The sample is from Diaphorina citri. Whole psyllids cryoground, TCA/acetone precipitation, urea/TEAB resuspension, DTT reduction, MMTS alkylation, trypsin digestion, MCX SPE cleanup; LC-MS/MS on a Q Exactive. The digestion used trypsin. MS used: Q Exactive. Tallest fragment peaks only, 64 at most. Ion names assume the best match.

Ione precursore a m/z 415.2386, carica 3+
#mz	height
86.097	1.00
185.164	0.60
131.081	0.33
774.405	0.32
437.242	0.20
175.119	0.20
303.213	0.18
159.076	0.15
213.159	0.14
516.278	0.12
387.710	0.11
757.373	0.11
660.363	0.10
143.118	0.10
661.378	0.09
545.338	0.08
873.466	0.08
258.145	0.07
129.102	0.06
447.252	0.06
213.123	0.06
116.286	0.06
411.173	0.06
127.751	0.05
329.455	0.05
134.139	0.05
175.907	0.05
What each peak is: 175.119 y1 +R, 303.213 y2 +K, 545.338 y4 +IE, 660.363 y5 +D, 774.405 y6 +N, 387.710 y6^2, 873.466 y7 +V, 437.242 y7^2, 516.278 y9^2 +SA, 213.159 b2 +LV, 757.373 y6-NH3, 185.164 a2, 131.081 int(SA-CO), 159.076 int(SA), 258.145 int(EK), 86.097 immonium L/I
Ranking:
#1 LVSAVNDIEKR: 99%
Mods: none
Elemental formula: C53H94N16O18
Precursor mass error: +0.6 ppm
Share of listed intensity explained: 84%
Cleavages seen: 7 of 10
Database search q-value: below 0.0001
From protein: arginine kinase (LOC103508767, A0A3Q0J1H2)
Protein positions: 276-286
Species: Diaphorina citri
Neutral mass: 1242.694 Da